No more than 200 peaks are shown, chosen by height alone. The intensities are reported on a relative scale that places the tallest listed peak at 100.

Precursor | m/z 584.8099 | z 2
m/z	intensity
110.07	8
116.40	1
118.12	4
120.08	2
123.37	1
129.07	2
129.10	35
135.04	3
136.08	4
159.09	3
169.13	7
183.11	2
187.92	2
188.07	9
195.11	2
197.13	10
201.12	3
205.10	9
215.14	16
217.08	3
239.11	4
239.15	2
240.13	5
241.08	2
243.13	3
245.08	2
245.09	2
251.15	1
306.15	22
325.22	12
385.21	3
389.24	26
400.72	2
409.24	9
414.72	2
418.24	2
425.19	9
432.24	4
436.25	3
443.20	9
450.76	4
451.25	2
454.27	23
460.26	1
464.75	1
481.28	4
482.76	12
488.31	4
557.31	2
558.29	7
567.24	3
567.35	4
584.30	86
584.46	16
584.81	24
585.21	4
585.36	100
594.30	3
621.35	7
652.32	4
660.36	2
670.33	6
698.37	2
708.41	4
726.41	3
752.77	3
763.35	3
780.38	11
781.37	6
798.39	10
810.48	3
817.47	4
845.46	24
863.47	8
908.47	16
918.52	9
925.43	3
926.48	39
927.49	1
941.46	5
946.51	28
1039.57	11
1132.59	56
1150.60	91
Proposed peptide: EIKQNLHTW (almost certain, 99%)
Monoisotopic mass: 1167.6037 Da | Precursor mass error: +1.4 ppm | Matched intensity: 32% | Backbone bonds with an ion: 7 of 8 | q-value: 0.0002 | Protein match: Proline and serine-rich protein 3 (PROSER3, Q2NL68) | Position in protein: 178-186 | Protein's organism: Homo sapiens | Order not fixed by the main ion series: N5-L6
Labelled peaks:
110.07 imm. H
159.09 imm. W
205.10 y1
215.14 a2
243.13 b2
306.15 y2
425.19 y3-H2O
432.24 b7++
443.20 y3
481.28 b4-H2O
482.76 b8++
584.81 parent++
652.32 y5-H2O
670.33 y5
708.41 b6-H2O
726.41 b6
780.38 y6-H2O
781.37 y6-NH3
798.39 y6
845.46 b7-H2O
863.47 b7
908.47 y7-H2O
926.48 y7
927.49 y7 M+1
946.51 b8-H2O
1039.57 y8

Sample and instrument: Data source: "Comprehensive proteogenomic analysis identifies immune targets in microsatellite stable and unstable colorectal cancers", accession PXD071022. The sample analysed here came from Homo sapiens. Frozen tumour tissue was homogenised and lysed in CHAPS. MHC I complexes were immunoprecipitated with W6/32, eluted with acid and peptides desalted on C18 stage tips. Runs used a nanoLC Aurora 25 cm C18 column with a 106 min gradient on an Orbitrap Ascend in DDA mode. Experimental condition: material: primary tumor tissue (large intestine); clinical group: colorectal adenocarcinoma; extract: HLA class I peptides (W6/32 immunoprecipitation). The analysis was done without digesting the sample with a protease. Note that the instrument was Orbitrap Ascend.